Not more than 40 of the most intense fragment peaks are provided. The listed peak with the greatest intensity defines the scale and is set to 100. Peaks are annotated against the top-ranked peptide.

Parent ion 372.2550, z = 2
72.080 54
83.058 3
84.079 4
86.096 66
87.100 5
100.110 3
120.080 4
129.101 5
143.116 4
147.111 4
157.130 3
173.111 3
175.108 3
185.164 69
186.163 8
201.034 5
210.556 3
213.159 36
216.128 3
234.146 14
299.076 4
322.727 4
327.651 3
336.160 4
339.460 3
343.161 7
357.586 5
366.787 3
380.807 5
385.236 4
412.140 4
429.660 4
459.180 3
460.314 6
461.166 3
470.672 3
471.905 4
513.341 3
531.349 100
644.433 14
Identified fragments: 147.11 (y1), 234.15 (y2), 460.31 (y4), 531.35 (y5), 644.43 (y6), 322.73 (y6++), 213.16 (b2), 129.10 (y1-H2O), 513.34 (y5-H2O), 185.16 (a2), 72.08 (immonium V), 86.10 (immonium L/I), 87.10 (immonium L/I isotope)
Likeliest peptide: VIALLSK
Assignment confidence: secure
Other candidates: none
Modifications: none
Chemical formula: C35H66N8O9
Calculated mass: 742.4953 Da
Mass error: +0.2 ppm
Explained intensity: 79%
Backbone bonds with an ion: 5 of 6
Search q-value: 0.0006
Protein's organism: Haloferax mediterranei
Observed mass: 742.495 Da

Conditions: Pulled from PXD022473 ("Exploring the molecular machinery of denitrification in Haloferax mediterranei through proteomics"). The sample was prepared from Haloferax mediterranei ATCC 33500. Sample conditions: strain: R-4 (ATCC 33500); material: membrane fraction (detergent micelles); genotype: wild type; treatment: anaerobic with 50 mM nitrate (denitrifying); time: 6 days anaerobic incubation; medium: 20% salt water with 0.5% yeast extract; extract: Triton X-100 solubilised membrane proteins; method: reversed-phase peptide LC, positive ESI QTOF, Auto MS/MS. Protein cleavage by trypsin. The experiment used CID for fragmentation.